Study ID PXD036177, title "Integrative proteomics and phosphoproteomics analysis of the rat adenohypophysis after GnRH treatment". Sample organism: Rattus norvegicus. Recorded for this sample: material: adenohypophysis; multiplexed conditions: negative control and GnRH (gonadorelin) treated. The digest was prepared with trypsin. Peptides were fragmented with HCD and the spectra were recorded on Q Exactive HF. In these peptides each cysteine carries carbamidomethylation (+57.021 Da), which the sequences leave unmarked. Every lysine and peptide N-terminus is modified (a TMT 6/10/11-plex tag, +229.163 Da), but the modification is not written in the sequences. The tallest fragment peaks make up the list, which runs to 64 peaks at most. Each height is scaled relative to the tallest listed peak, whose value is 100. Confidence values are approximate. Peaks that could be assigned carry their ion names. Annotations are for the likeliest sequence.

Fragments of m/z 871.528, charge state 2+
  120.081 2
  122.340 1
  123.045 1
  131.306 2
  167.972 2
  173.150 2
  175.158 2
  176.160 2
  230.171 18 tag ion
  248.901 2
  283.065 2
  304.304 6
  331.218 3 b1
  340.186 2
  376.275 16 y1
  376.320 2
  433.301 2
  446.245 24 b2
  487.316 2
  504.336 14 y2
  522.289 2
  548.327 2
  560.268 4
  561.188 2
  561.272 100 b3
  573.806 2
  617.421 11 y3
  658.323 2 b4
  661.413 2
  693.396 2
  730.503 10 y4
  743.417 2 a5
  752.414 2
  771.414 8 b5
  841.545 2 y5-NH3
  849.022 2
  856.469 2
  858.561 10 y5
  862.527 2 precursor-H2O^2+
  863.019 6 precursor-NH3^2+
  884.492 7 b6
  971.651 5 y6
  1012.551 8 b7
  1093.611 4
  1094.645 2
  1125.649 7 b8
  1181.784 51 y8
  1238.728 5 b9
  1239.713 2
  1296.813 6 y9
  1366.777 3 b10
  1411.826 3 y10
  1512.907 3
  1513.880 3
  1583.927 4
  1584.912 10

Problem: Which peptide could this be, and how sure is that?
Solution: TDDPLLQLLQK
Assignment confidence: 0.99

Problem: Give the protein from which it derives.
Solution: m7GpppX diphosphatase (Dcps, Q8K4F7), residues 322 to 332.

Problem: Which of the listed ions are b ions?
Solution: b1, b2, b3, b4, b5, b6, b7, b8, b9 and b10.